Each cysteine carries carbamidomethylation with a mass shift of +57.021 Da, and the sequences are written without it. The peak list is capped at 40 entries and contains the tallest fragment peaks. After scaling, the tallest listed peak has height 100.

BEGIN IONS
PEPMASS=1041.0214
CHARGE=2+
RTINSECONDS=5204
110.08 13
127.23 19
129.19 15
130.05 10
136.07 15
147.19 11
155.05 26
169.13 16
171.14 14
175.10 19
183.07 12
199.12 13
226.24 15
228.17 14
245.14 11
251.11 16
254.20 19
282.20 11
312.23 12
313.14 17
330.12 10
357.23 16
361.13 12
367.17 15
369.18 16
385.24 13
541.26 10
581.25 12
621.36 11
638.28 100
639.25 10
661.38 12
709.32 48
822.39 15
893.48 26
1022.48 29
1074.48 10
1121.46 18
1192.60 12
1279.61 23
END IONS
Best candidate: GPVDNDGFSAVEAIAPGVID[Dehydrated]R
ID confidence: highly likely, 85%
Other possibilities: other (less likely, 15%)
Formula: C91H141N25O31
Precursor mass error: +2.7 ppm
Intensity explained: 61%
Cleavages seen: 14 of 20
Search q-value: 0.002
Measured neutral mass: 2080.028 Da
Order not shown by the fragments: G1-P2, N5-F8, G17-V18, I19-D20
Fragment ions:
175.10 → y1 +R
385.24 → y3 +ID[Dehydrated]
541.26 → y5 +GV
638.28 → y6 +P
709.32 → y7 +A
822.39 → y8 +I
893.48 → y9 +A
1022.48 → y10 +E
1121.46 → y11 +V
1192.60 → y12 +A
1279.61 → y13 +S
155.05 → b2 +GP
254.20 → b3 +V
369.18 → b4 +D
367.17 → y3-18
621.36 → y6-17
581.25 → b6-17
226.24 → a3
639.25 → y6 isotope

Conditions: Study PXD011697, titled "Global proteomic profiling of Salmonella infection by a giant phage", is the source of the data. Sample origin: Salmonella phage SPN3US. The sample: material: cells; medium: M9CA medium with glucose. Digest: trypsin. Tandem mass spectra were obtained on Orbitrap Fusion Lumos. Fragments were measured at unit resolution, so match them within 0.5 m/z.